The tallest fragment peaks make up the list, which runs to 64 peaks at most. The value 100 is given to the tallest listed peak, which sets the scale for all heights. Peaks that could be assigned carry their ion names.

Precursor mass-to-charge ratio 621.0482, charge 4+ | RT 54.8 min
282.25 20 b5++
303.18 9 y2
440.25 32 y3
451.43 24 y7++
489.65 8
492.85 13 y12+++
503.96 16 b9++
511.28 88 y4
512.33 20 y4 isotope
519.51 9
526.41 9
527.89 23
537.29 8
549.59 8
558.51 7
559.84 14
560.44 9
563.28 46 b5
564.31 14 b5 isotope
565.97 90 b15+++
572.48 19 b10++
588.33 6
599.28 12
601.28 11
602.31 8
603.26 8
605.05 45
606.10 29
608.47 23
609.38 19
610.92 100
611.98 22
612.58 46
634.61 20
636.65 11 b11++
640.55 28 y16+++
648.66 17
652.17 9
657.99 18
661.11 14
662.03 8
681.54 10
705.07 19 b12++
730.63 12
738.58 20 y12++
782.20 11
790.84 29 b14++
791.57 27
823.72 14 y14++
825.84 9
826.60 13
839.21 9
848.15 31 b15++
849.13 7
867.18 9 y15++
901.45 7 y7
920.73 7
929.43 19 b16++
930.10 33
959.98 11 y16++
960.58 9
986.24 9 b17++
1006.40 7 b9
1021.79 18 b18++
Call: HRGPDWSGLHQHGDNYLAHQR
Match confidence: almost certain
Modified residues: none
Elemental formula: C107H153N39O31
Cleavages seen: 13 of 20
Order taken from the database: H1-D5, G8-L9, G13-D14, Q20-R21

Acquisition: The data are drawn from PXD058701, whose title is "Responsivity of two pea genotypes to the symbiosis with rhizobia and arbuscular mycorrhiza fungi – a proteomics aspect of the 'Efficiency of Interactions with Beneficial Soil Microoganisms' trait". Sample from Lathyrus oleraceus. Conditions of this sample: strain: k-3358 (low responsive); material: root; treatment: non-inoculated control; time: 4 weeks growth; medium: non-sterile soil. Enzymatic digestion was performed using trypsin. Peptides were fragmented with CID and the spectra were recorded on LTQ Orbitrap. Fragments were measured at unit resolution, so match them within 0.5 m/z.